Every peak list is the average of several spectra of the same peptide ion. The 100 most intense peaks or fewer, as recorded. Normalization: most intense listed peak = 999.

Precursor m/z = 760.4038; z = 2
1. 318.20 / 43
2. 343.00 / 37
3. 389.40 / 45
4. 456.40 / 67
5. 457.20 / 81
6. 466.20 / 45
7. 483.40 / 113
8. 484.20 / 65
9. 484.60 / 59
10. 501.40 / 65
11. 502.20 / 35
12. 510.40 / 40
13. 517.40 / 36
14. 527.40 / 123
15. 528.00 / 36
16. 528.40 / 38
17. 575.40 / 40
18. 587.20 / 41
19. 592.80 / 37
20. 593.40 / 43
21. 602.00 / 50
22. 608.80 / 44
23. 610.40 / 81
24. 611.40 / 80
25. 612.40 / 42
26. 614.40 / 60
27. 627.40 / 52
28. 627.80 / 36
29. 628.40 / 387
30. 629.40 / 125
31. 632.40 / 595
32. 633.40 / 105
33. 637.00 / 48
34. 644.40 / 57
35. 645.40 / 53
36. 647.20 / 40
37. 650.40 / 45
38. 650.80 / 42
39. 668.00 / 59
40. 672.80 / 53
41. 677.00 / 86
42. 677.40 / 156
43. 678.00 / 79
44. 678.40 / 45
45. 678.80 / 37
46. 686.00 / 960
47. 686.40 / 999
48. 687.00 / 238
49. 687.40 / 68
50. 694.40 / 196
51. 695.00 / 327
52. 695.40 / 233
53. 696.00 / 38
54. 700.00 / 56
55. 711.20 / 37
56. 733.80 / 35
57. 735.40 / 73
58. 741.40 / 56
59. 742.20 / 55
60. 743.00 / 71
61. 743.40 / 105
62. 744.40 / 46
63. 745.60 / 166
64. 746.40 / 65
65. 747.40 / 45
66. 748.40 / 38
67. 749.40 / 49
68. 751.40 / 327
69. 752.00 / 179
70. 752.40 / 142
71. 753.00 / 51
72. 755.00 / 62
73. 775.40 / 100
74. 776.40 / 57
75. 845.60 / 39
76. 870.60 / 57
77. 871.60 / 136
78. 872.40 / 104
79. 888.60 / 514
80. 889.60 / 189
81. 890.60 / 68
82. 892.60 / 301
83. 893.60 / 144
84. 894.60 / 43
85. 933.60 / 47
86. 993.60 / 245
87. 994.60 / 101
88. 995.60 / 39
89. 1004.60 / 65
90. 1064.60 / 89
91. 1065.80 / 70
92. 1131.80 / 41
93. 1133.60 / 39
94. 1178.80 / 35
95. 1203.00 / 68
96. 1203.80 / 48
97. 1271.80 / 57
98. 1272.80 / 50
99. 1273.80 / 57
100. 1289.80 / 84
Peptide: DINLATFIDQASVL, very high, 99%
Elemental formula: C68H110N16O23; Calculated monoisotopic mass: 1518.7930 Da; Share of listed intensity explained: 39%; Bonds covered: 8 of 13
Assigned peaks:
632.40	y6
888.60	b8
628.40	b6
751.40	prec-H2O^2
892.60	y8
993.60	y9
889.60	b8 isotope
745.60	y7
893.60	y8 isotope
871.60	b8-NH3
629.40	b6 isotope
527.40	b5
633.40	y6 isotope
994.60	y9 isotope
775.40	b7
1064.60	y10
1289.80	b12
610.40	b6-H2O
456.40	b4
746.40	y7 isotope
614.40	y6-H2O
870.60	b8-H2O
1271.80	b12-H2O
776.40	b7 isotope
1273.80	y12-H2O
389.40	y4
1131.80	b10
510.40	b5-NH3
517.40	y5

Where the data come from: Organism(s): Danio rerio. Note that fragmentation was by CID. Fragment m/z values are accurate only to about 0.5.